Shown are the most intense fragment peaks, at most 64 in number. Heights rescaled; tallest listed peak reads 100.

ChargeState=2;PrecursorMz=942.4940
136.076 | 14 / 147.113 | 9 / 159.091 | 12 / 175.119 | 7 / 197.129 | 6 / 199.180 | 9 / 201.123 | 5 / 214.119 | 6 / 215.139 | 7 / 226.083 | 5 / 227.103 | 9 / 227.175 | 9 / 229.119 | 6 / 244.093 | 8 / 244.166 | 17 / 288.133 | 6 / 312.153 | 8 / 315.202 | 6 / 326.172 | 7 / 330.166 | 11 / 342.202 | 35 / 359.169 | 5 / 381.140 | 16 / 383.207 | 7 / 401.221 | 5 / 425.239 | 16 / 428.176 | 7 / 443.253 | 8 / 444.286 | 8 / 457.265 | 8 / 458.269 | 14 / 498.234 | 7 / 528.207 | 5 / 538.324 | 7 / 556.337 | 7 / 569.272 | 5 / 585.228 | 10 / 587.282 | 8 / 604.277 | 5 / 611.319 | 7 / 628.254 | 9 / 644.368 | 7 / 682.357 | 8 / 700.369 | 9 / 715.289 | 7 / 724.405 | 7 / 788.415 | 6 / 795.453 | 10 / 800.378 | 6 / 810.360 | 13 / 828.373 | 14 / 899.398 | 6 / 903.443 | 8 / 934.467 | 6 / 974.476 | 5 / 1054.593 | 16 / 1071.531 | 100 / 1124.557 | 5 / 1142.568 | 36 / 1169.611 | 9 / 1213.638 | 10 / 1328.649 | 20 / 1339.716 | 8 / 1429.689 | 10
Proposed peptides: {"LLDLTWAPAGSDAESLPK": "almost certain"}
Modified residues: none; Molecular formula: C85H134N20O28; Theoretical neutral mass: 1882.9676 Da; Precursor error: +3.1 ppm; Matched intensity: 56%; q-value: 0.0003; From protein: Leucyl aminopeptidase (Esi_0331_0019, D7FXS8); Position in protein: 265-282; Organism: Ectocarpus siliculosus; Measured neutral mass: 1882.973 Da; Residues whose order the peaks leave open: G10-E14, S15-L16
Interpreted peaks:
136.076 | 14 [unassigned] / 147.113 | 9 [y1+] / 159.091 | 12 [imm W] / 175.119 | 7 [unassigned] / 197.129 | 6 [internal LT-H2O] / 199.180 | 9 [a2+] / 201.123 | 5 [internal SL] / 214.119 | 6 [unassigned] / 215.139 | 7 [internal LT] / 226.083 | 5 [unassigned] / 227.103 | 9 [unassigned] / 227.175 | 9 [b2+] / 229.119 | 6 [internal LD] / 244.093 | 8 [unassigned] / 244.166 | 17 [y2+] / 288.133 | 6 [internal TW] / 312.153 | 8 [internal DLT-H2O] / 315.202 | 6 [unassigned] / 326.172 | 7 [unassigned] / 330.166 | 11 [internal DLT] / 342.202 | 35 [b3+] / 359.169 | 5 [internal TWA] / 381.140 | 16 [unassigned] / 383.207 | 7 [internal LTW-H2O] / 401.221 | 5 [internal LTW] / 425.239 | 16 [unassigned] / 428.176 | 7 [internal PAGSD] / 443.253 | 8 [internal LDLT] / 444.286 | 8 [y4+] / 457.265 | 8 [unassigned] / 458.269 | 14 [unassigned] / 498.234 | 7 [unassigned] / 528.207 | 5 [unassigned] / 538.324 | 7 [b5-H2O+] / 556.337 | 7 [b5+] / 569.272 | 5 [unassigned] / 585.228 | 10 [unassigned] / 587.282 | 8 [unassigned] / 604.277 | 5 [unassigned] / 611.319 | 7 [unassigned] / 628.254 | 9 [unassigned] / 644.368 | 7 [unassigned] / 682.357 | 8 [unassigned] / 700.369 | 9 [unassigned] / 715.289 | 7 [unassigned] / 724.405 | 7 [b6-H2O+] / 788.415 | 6 [unassigned] / 795.453 | 10 [unassigned] / 800.378 | 6 [unassigned] / 810.360 | 13 [unassigned] / 828.373 | 14 [unassigned] / 899.398 | 6 [unassigned] / 903.443 | 8 [y9+] / 934.467 | 6 [unassigned] / 974.476 | 5 [y10+] / 1054.593 | 16 [unassigned] / 1071.531 | 100 [y11+] / 1124.557 | 5 [y12-H2O+] / 1142.568 | 36 [y12+] / 1169.611 | 9 [unassigned] / 1213.638 | 10 [unassigned] / 1328.649 | 20 [y13+] / 1339.716 | 8 [unassigned] / 1429.689 | 10 [y14+]

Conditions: In terms of species, the sample is from Ectocarpus siliculosus. Conditions of this sample: strain: Ec32; material: histones from isolated nuclei; extract: acid-extracted histones, SDS-PAGE gel band, protease digest. Digestion was done with trypsin. Fragment spectra were generated by HCD and measured on Q Exactive HF-X.